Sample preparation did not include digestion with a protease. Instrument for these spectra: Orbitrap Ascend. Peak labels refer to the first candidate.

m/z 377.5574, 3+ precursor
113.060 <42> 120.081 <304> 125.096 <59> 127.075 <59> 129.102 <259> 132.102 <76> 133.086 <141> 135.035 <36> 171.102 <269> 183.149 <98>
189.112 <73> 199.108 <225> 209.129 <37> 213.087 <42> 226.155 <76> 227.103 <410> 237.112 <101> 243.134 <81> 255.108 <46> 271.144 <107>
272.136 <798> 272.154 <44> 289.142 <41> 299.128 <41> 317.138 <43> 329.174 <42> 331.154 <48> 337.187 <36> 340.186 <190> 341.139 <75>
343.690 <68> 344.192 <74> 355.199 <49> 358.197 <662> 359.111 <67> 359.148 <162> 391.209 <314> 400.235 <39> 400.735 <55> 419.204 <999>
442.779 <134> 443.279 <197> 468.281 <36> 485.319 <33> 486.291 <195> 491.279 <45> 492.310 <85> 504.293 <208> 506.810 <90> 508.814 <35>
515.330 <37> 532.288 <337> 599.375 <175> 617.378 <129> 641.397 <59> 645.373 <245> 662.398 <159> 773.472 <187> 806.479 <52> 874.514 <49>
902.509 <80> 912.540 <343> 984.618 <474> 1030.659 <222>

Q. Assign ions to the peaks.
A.
m/z 120.081: F immonium
m/z 132.102: y(1)
m/z 199.108: internal PE-CO
m/z 226.155: internal KP
m/z 227.103: internal PE
m/z 243.134: y(2)-H2O
m/z 255.108: b(2)-NH3
m/z 272.136: b(2)
m/z 337.187: internal KPE-H2O
m/z 340.186: y(3)-H2O
m/z 355.199: internal KPE
m/z 358.197: y(3)
m/z 391.209: a(3)
m/z 419.204: b(3)
m/z 468.281: y(4)-H2O
m/z 486.291: y(4)
m/z 491.279: b(8)-H2O++
m/z 504.293: a(4)
m/z 532.288: b(4)
m/z 599.375: y(5)
m/z 617.378: a(5)
m/z 645.373: b(5)
m/z 773.472: b(6)

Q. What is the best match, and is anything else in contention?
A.
1) RDFLLKPEL [99%]